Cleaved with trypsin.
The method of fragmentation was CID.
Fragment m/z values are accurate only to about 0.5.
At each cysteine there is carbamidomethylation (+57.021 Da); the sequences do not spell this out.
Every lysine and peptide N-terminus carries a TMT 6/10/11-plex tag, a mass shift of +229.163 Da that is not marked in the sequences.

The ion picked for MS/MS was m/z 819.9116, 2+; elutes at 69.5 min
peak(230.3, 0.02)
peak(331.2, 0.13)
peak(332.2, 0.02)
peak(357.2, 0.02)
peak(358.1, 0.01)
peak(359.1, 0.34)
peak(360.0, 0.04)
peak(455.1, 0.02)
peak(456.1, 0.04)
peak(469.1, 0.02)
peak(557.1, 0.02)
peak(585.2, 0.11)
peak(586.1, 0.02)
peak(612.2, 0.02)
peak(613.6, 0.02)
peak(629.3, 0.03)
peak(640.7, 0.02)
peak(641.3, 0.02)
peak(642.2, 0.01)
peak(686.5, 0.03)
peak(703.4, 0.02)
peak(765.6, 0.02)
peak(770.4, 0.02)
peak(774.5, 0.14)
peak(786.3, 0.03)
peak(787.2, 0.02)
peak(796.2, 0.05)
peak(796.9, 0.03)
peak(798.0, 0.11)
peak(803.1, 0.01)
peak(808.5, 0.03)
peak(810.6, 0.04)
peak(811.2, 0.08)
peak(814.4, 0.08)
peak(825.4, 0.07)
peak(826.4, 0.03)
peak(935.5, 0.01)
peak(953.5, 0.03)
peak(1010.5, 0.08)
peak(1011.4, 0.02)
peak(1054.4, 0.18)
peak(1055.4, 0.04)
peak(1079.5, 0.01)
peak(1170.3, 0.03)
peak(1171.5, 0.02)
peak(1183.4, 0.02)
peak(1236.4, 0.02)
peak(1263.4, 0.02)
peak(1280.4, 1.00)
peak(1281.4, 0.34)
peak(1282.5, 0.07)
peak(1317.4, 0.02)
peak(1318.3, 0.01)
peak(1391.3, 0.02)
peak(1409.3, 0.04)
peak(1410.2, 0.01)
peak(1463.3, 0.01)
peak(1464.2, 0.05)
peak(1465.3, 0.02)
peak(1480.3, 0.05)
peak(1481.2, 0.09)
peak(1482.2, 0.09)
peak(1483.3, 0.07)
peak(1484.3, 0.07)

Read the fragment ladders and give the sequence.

The precursor, m/z 819.9116 with charge state 2+, has neutral mass 1637.809 Da.

y ladder from the C-terminus, baseline water + proton = 19.018:
y? 469.1: +450.1 = an unassigned stretch
y? 629.3: +160.2 = C(+57.02)
y? 825.4: +196.1 = possibly P + V (order not shown)
y? 953.5: +128.1 = Q
y? 1054.4: +100.9 = T
y? 1183.4: +129.0 = E
y? 1280.4: +97.0 = P
From the final y ion to the full peptide (MH+): 358.4 = E with the terminal +229.16

b series | from N-terminus | start H+ (1.007):
b1 359.1: +358.1 = E with the terminal +229.16
b2 456.1: +97.0 = P
b3 585.2: +129.1 = E
b4 686.5: +101.3 = T
b5 814.4: +127.9 = Q
b7 1010.5: +196.1 = possibly P + V (order not shown)
b9 1317.4: +306.9 = possibly C(+57.02) + F, or C(+57.02) + M(+15.99) (order not shown)
MH+ less water exceeds the last b ion by 303.4, corresponding to possibly F + R, or M(+15.99) + R (order not shown)

Across the two ladders, b 1317.4 to the complement of y 469.1: 146.7 = F

The steps fix EPETQ[gap 196.1]CF[gap 303.4], where a mass stands for residues that they leave open.

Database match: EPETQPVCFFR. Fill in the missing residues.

196.1: PV, 196.121 by calculation
303.4: FR, 303.170 by calculation
Its calculated mass is 1637.807 Da, and the precursor gives 1637.809.

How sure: very high, 99%
Ions assigned: a(1) at 331.2 | b(1) at 359.1 | b(1) isotope at 360.0 | b(2) at 456.1 | y(3) at 469.1 | a(3) at 557.1 | b(3) at 585.2 | b(3) isotope at 586.1 | y(4)-NH3 at 612.2 | y(4) at 629.3 | y(10)(2+) at 640.7 | b(4) at 686.5 | a(5) at 786.3 | b(5)-H2O at 796.2 | b(5) at 814.4 | y(6) at 825.4 | y(6) isotope at 826.4 | y(7) at 953.5 | b(7) at 1010.5 | b(7) isotope at 1011.4 | y(8) at 1054.4 | y(8) isotope at 1055.4 | y(9) at 1183.4 | y(10) at 1280.4 | y(10) isotope at 1281.4 | b(9) at 1317.4 | b(9) isotope at 1318.3